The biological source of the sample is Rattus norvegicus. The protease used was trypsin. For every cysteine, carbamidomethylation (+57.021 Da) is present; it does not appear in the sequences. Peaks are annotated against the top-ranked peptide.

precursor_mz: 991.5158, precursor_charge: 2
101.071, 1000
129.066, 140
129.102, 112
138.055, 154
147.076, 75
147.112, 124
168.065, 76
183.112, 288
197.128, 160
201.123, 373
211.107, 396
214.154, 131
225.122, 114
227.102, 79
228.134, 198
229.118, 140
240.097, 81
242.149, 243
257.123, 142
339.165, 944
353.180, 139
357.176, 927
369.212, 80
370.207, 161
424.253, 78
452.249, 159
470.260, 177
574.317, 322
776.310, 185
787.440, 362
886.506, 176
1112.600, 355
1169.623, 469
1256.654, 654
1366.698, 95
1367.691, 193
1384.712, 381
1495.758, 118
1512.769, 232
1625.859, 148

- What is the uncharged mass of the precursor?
  Evaluating 2 × (m/z − 1.00728) gives 1981.017 Da.

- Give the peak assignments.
  147.11 [y1]; 574.32 [y6]; 787.44 [y8]; 886.51 [y9]; 1112.60 [y11]; 1169.62 [y12]; 1256.65 [y13]; 1384.71 [y14]; 1512.77 [y15]; 1625.86 [y16]; 229.12 [b2]; 357.18 [b3]; 470.26 [b4]; 129.10 [y1-18]; 1366.70 [y14-18]; 1367.69 [y14-17]; 211.11 [b2-18]; 339.17 [b3-18]; 452.25 [b4-18]; 201.12 [a2]; 214.15 [int QL-28]; 227.10 [int PE]; 228.13 [int VQ]; 242.15 [int QL]; 257.12 [int QQ]; 370.21 [int QLQ]; 101.07 [Q immonium]

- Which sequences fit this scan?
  {"EVQLQQSGPEVGRPGSSVK": "99%"}

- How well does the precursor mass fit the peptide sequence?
  m/z (calc) = 991.5187; error = -2.9 ppm.

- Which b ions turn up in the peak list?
  b2, b3 and b4.

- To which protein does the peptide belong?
  RCG64225 (rCG_64225, A6KDI5), residues 20 to 38 (other genes whose proteins hold it: 1).

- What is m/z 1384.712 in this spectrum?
  What appears at m/z 1384.712 is y14, namely the last 14 residues (QSGPEVGRPGSSVK), charge 1+.